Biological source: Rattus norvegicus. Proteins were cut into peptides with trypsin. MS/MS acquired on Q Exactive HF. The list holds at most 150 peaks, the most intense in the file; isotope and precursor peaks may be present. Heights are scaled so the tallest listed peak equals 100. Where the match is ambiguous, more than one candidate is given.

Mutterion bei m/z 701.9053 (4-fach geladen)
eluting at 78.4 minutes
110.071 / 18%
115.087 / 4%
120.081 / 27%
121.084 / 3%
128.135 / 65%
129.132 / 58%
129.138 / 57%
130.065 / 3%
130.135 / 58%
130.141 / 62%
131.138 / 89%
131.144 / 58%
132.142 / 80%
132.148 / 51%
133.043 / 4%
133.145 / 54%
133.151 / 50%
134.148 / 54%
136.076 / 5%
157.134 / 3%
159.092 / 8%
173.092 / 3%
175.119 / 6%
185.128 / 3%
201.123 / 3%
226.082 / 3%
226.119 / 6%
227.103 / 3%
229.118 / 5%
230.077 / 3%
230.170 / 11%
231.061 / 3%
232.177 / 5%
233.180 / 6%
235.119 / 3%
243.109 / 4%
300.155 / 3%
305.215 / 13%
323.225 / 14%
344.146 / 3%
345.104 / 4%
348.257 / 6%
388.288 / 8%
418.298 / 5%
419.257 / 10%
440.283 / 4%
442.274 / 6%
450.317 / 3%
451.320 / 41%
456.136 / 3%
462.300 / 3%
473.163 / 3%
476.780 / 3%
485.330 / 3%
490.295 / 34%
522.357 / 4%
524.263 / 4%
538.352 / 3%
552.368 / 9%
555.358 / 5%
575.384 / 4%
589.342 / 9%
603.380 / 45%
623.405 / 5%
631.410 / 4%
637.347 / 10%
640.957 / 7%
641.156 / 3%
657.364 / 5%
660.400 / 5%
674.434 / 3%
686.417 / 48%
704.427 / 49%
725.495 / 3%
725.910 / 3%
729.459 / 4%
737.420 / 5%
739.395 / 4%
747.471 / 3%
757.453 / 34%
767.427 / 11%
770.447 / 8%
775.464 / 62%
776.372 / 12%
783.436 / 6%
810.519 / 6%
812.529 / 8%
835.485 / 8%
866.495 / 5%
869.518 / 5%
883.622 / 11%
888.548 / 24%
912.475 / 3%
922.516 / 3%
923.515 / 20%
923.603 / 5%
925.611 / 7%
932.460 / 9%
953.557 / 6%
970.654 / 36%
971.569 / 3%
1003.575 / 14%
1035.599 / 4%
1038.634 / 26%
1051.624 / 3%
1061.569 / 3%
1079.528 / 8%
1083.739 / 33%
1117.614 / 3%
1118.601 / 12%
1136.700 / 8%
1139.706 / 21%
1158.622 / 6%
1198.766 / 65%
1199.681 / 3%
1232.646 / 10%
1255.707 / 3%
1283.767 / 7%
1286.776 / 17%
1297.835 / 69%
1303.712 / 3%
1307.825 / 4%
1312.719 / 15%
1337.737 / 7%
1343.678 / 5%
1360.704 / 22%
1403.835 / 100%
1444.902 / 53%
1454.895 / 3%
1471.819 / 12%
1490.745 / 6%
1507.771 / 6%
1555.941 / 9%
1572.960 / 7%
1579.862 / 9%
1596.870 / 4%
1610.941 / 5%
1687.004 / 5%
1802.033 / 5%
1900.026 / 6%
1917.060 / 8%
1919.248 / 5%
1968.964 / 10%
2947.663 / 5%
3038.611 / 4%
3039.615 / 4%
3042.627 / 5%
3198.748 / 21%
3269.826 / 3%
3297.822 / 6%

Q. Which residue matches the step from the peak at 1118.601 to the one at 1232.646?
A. The step is 114.045; asparagine (N) has residue mass 114.043 and matches it.

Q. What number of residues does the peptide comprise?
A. Residue count: 17.

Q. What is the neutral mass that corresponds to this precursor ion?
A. The value is 2803.592 Da, the product of (m/z − 1.00728) and 4.

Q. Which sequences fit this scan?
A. (+304.21)-NALTALDDNQFVDISK(+304.21)K(+304.21)
Certainty: high

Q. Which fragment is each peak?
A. 120.081 Imm-F; 121.084 Imm-F M+1; 128.135 reporter; 129.132 reporter; 129.138 reporter; 130.135 reporter; 130.141 reporter; 131.138 reporter; 131.144 reporter; 132.142 reporter; 132.148 reporter; 133.145 reporter; 133.151 reporter; 134.148 reporter; 157.134 int(AL-28); 173.092 int(TA); 185.128 int(AL); 201.123 int(IS); 229.118 int(LD); 230.077 int(DN); 231.061 int(DD); 243.109 int(NQ); 300.155 int(ALD); 305.215 whole tag; 344.146 int(LDD); 345.104 int(DDN); 419.257 b1; 451.320 y1; 462.300 a2; 473.163 int(DDNQ); 490.295 b2; 575.384 a3; 603.380 b3; 686.417 b4-18; 704.427 b4; 747.471 a5; 757.453 b5-18; 775.464 b5; 835.485 y9-17^2; 883.622 y2; 888.548 b6; 970.654 y3; 1003.575 b7; 1083.739 y4; 1118.601 b8; 1198.766 y5; 1232.646 b9; 1297.835 y6; 1343.678 b10-17; 1360.704 b10; 1444.902 y7; 1490.745 b11-17; 1507.771 b11; 1555.941 y8-17; 1572.960 y8; 1687.004 y9; 1802.033 y10; 1900.026 y11-17; 1917.060 y11

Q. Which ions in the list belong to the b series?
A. b1, b2, b3, b4, b5, b6, b7, b8, b9, b10 and b11.

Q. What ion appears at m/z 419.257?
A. m/z 419.257 represents b1, namely the first residue (N), charge 1+.

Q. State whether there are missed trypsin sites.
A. The missed-cleavage count is 1, with no cut after K16.

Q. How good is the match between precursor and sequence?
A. Error in ppm: +0.7 (calculated m/z 701.9048).